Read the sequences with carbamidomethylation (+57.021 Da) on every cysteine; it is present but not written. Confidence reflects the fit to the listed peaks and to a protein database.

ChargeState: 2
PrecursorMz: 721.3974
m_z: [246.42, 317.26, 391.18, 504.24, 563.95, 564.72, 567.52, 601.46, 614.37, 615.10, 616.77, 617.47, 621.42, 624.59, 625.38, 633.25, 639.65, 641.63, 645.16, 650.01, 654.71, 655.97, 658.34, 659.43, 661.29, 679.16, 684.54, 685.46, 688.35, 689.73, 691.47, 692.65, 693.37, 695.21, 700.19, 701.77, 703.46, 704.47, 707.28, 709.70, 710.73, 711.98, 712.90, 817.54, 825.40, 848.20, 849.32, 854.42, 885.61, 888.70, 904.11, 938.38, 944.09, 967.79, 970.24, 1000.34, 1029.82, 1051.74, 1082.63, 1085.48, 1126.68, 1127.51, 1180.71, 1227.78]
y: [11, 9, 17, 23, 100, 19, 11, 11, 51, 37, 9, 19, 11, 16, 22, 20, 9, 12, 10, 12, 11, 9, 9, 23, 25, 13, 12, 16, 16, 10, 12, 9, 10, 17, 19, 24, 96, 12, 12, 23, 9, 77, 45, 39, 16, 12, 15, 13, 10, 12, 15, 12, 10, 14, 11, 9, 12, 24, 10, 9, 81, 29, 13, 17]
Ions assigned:
563.95: y10(2+)
1126.68: y10
711.98: precursor-H2O(2+)
614.37: y11(2+)
817.54: y7
1127.51: y10 M+1
1051.74: b10
504.24: y4
625.38: b6
617.47: y5
1227.78: y11
391.18: y3
825.40: b8
688.35: y6
1180.71: b11
938.38: b9
Shortlist:
* DVTPLVEALLESR, 99%
Precursor mass error: -1.5 ppm
Matched intensity: 42%
Bonds covered: 8 of 12
Protein: Pyruvate phosphate dikinase AMP/ATP-binding domain-containing protein (KP509_12G037200, A0A8T2TI61)
Residues: 874-886
Neutral mass: 1440.780 Da

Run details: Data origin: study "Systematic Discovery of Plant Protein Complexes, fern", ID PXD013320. Source organism: Ceratopteris richardii. Sample details: run type: fraction series; material: frond extract; extract: native extract, size exclusion chromatography. Peptides were generated by digestion with trypsin. Instrument | Orbitrap Fusion. MS2 resolution: low (0.5 m/z tolerance).